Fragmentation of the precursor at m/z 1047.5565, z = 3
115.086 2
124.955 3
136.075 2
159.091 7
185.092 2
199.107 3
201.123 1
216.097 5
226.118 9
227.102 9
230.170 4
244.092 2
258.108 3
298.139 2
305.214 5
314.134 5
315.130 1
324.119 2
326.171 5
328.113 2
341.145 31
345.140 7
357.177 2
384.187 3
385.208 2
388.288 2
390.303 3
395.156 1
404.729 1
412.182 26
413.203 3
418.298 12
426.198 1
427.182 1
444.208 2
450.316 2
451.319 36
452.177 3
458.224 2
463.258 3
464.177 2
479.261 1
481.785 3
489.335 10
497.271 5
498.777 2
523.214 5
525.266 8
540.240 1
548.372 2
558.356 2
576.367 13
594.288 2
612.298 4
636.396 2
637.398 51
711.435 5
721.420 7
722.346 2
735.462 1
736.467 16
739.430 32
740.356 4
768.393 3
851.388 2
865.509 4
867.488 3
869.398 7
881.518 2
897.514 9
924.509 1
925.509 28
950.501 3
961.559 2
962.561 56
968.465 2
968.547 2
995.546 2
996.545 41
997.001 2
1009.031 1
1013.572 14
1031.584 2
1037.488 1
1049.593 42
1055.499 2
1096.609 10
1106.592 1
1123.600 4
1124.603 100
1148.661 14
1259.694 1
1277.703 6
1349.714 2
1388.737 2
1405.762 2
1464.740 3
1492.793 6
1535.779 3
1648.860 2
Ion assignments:
136.075,Imm-Y
159.091,Imm-W
185.092,int(SP)
199.107,int(PE-CO)
201.123,int(LS)
216.097,int(SQ)
226.118,int(QP)
227.102,int(PE)
244.092,int(QD)
258.108,int(QE)
305.214,tag ion
314.134,int(SPE)
315.130,int(QDA)
326.171,int(PEV)
341.145,int(PQD)
345.140,int(SQE)
357.177,int(QEV)
390.303,a1
412.182,int(PQDA)
413.203,int(EVSP)
418.298,b1
444.208,int(SQEV)
451.319,y1
458.224,int(LSQE)
481.785,y5²⁺
489.335,b2
525.266,int(PQDAL)
548.372,a3
558.356,b3-H2O
576.367,b3
612.298,int(PQDALS)
637.398,y2
711.435,a4
721.420,b4-H2O
736.467,y3
739.430,b4
865.509,y4
897.514,a5
925.509,b5
962.561,y5
968.547,a6
996.545,b6
1009.031,y15²⁺
1031.584,y6-H2O
1049.593,y6
1096.609,a7
1106.592,b7-H2O
1124.603,b7
1148.661,y7
1259.694,y8-H2O
1277.703,y8
1349.714,b9
1388.737,y9-NH3
1405.762,y9
1464.740,b10
1492.793,y10
1535.779,b11
1648.860,b12
Suggested sequence: [TMTpro]-LASYWAQPQDALSQEVSPEVWK[TMTpro] 99%
Chemical formula: C132[13C]14H220N30[15N]4O42; Matched intensity: 85%; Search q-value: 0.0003

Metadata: The sample originates from Homo sapiens. Sample conditions: strain: GSC456; material: glioblastoma stem cells; health: glioblastoma; fraction: 04. Digestion of the proteins employed trypsin. The instrument in this experiment was Orbitrap Fusion Lumos; ions were fragmented by HCD.